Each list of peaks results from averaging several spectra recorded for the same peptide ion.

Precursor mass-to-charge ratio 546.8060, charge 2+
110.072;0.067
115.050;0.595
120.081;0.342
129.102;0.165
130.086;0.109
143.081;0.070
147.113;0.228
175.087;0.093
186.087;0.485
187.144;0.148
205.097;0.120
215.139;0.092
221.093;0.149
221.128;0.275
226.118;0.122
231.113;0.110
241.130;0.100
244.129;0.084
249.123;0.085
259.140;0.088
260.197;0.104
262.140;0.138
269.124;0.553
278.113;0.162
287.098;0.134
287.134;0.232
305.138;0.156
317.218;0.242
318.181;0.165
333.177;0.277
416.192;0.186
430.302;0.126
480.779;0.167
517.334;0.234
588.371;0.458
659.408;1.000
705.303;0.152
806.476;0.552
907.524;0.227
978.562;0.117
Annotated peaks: 115.050 is b1, 120.081 is immonium F, 129.102 is y1-H2O, 130.086 is y1-NH3, 143.081 is AA internal, 147.113 is y1, 186.087 is b2, 221.128 is TF-CO internal, 231.113 is TF-H2O internal, 249.123 is TF internal, 259.140 is a3, 260.197 is y2, 269.124 is b3-H2O, 287.134 is b3, 317.218 is y3, 416.192 is b4-H2O, 430.302 is y4, 480.779 is y10-H2O++, 517.334 is y5, 588.371 is y6, 659.408 is y7, 806.476 is y8, 907.524 is y9, 978.562 is y10
First choice: [Carbamyl]-AATFAASLGLK (0.99)
Protein: Pyridoxine 5'-phosphate synthase (pdxJ, P0A794)
Protein positions: 178-188
Residues whose order the peaks leave open: none

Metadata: Sample organism: Escherichia coli. MS2 fragmentation method: HCD.